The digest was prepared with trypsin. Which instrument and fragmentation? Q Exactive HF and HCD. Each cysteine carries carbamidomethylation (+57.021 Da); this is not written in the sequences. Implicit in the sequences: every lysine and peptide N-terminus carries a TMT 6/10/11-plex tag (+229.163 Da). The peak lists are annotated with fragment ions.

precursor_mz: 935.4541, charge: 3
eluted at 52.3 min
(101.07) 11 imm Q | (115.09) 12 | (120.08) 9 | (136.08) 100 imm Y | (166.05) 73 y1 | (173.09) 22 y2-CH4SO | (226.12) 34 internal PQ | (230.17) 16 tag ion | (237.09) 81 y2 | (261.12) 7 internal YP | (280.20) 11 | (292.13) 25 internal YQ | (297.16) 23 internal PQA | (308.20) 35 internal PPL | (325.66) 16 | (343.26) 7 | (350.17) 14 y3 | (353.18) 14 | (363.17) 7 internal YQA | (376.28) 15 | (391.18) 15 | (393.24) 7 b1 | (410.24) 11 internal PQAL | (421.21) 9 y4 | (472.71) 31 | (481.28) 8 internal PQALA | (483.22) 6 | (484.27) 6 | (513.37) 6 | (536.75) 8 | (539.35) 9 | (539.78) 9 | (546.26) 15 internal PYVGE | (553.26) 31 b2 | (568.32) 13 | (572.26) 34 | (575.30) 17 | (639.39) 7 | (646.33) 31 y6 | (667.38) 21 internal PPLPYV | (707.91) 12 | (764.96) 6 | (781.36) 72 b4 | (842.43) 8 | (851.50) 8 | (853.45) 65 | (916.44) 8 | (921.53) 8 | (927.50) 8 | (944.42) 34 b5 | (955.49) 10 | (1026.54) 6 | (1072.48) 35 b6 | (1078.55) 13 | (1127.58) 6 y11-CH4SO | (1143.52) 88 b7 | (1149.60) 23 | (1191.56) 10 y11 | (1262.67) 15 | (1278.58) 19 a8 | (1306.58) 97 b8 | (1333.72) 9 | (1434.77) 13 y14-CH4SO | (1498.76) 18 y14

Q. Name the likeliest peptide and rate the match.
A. YCPMYQAYPPLPYVGEPQALAM(+15.99) - 0.99

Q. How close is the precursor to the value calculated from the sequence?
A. Using the theoretical m/z of 935.4494, one obtains an error of +5.1 ppm.

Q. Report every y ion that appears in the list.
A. y1, y2, y3, y4, y6, y11 and y14.

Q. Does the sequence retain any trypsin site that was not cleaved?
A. There are none.

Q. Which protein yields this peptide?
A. Alpha-1-macroglobulin (A1m, Q63041), residues 688 to 709; the same sequence is also encoded elsewhere (other genes: 1).